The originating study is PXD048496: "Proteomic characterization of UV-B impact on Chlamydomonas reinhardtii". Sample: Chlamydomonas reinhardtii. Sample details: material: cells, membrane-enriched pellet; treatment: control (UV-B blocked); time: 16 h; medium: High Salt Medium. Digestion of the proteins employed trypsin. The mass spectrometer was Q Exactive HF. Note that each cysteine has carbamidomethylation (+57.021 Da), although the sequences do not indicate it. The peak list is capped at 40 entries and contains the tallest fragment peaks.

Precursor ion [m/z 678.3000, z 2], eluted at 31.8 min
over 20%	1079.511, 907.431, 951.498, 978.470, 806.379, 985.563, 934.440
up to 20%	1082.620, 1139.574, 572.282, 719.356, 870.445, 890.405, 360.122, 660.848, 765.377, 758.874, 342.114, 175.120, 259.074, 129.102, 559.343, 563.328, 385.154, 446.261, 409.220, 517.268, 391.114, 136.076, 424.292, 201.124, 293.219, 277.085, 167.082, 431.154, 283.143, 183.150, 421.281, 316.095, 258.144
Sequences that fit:
* EM[Oxidation]TATSFYFSR, probability 0.99
Calculated mass: 1354.5864 Da; Mass error: -0.7 ppm; Matched intensity: 58%; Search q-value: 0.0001; Protein: Magnesium-protoporphyrin IX methyltransferase C-terminal domain-containing protein (CHLRE_12g498550v5, A8JGJ6); Location: 309-319; Organism: Chlamydomonas reinhardtii
Identified fragments:
ion	m/z
y1+	175.120
y3+	409.220
y4+	572.282
y5+	719.356
y6+	806.379
y7+	907.431
y8+	978.470
y9+	1079.511
b2+	277.085
y7-NH3+	890.405
b2-H2O+	259.074
b3-H2O+	360.122
b4-H2O+	431.154
imm. Y	136.076